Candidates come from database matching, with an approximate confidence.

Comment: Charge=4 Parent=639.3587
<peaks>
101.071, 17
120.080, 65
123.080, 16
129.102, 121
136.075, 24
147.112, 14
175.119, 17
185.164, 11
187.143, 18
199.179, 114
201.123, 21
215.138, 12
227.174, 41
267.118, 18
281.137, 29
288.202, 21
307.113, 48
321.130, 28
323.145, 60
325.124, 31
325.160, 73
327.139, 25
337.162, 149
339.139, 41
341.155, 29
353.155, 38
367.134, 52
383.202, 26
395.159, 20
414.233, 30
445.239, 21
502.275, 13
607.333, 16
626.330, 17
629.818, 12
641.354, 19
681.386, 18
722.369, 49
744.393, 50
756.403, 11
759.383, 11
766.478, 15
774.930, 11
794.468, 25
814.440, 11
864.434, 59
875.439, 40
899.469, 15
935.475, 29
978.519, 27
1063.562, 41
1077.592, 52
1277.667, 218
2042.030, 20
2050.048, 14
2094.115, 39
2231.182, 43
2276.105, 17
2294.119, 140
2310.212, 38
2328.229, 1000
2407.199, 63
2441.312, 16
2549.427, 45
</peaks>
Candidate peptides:
* LLPHIRGNVGFVFTKEDLTEIR, 90%
Mods: none
Elemental formula: C117H188N32O32
Theoretical neutral mass: 2553.4067 Da
Share of listed intensity explained: 46%
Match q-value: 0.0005
Observed mass: 2553.406 Da
Explained peaks: [(2328.229, "y20"), (199.179, "a2"), (120.080, "immonium F"), (744.393, "y19+++"), (2231.182, "y19"), (227.174, "b2"), (875.439, "y7"), (2094.115, "y18"), (2310.212, "y20-H2O"), (288.202, "y2"), (187.143, "internal-LT-CO"), (175.119, "y1"), (626.330, "y10++"), (2441.312, "y21"), (502.275, "y8++"), (215.138, "internal-LT"), (814.440, "y21+++"), (756.403, "b20+++")]

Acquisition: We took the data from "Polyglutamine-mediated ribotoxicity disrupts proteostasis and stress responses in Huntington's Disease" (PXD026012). Organisms in this study: Homo sapiens and Mus musculus. Sample conditions: method: HCD, Orbitrap MS/MS peak list (MaxQuant). The protein sample was treated with trypsin for digestion. The peak lists were processed by MaxQuant, which moves fragments of known charge to their 1+ m/z.